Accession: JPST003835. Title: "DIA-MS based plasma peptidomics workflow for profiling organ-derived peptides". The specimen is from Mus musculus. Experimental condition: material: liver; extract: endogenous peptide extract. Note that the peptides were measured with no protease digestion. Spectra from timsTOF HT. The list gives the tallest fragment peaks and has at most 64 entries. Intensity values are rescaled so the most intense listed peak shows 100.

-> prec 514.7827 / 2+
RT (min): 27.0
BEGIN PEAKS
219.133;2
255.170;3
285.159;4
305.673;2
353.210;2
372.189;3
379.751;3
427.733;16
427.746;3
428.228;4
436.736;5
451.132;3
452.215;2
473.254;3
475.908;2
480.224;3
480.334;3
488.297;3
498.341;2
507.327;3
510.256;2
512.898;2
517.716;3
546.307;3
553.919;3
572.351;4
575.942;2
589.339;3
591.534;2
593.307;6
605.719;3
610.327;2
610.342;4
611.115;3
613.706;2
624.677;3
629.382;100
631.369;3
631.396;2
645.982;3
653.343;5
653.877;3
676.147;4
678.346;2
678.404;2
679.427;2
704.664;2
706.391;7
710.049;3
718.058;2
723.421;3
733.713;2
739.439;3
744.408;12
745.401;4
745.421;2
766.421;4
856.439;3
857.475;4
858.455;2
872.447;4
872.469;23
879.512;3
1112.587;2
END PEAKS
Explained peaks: b3 = 285.159, y7-H2O^2 = 427.733, y7-NH3^2 = 428.228, y7^2 = 436.736, int(PRIL) = 480.334, y5 = 629.382, b6 = 653.343, y6 = 744.408, b7 = 766.421, y7 = 872.469, b8 = 879.512
Best match: GVQDPRILM (almost certain)
Modifications: none
Chemical formula: C44H77N13O13S
Share of listed intensity explained: 54%
Bonds covered: 6 of 8
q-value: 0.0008
Source protein: Membrane-associated progesterone receptor component 1 (Pgrmc1, O55022)
Residues: 83-91
Species: Mus musculus
Measured neutral mass: 1027.551 Da
Stretches of unproven order: G1-V2, P5-R6